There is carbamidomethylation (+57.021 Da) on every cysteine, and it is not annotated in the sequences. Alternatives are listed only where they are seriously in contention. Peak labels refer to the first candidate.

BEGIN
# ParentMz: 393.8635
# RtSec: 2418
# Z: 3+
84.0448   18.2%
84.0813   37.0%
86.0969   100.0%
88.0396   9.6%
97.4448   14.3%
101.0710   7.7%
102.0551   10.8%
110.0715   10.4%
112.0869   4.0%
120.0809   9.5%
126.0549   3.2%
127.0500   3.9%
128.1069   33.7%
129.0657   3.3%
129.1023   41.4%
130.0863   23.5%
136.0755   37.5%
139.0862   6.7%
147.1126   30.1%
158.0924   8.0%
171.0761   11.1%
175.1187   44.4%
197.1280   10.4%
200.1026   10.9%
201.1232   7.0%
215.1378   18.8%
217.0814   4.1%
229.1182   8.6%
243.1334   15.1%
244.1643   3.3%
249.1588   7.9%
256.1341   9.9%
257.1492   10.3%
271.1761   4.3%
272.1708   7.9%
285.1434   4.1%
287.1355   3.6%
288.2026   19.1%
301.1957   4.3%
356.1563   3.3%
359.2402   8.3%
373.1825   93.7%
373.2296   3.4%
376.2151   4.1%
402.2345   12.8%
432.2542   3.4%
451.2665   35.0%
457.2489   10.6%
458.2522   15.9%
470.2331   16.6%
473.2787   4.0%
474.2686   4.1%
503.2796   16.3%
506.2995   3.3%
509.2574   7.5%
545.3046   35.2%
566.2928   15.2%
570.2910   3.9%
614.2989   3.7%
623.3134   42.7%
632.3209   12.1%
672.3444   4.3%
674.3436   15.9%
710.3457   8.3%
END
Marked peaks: y1 at 175.1187, y2 at 288.2026, y3 at 451.2665, y4 at 566.2928, y5 at 623.3134, y6 at 710.3457, b3 at 373.1825, b4 at 470.2331, y1-17 at 158.0924, y2-17 at 271.1761, b3-17 at 356.1563, int. TD at 217.0814, immonium L/I at 86.0969, immonium D at 88.0396, immonium R-17 at 112.0869, immonium Y at 136.0755
Call: RTDPSGDYIR
ID confidence: very strong, 99%
Matched intensity: 45% | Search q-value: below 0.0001 | Protein: Cryptochrome-2 (Cry2, Q9R194) | Position in protein: 439-448 | Species: Mus musculus | Measured neutral mass: 1178.569 Da | Order not shown by the fragments: R1-D3

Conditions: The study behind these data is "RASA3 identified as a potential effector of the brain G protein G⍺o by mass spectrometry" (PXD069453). The origin of the sample is Mus musculus. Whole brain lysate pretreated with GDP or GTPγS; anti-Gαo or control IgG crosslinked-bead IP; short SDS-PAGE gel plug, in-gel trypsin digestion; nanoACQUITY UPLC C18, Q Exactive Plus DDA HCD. Recorded for this sample: material: whole brain lysate immunoprecipitate; treatment: control IgG IP; extract: gel plug in-gel tryptic digest. Digestion was done with trypsin. Acquired on Q Exactive Plus with HCD.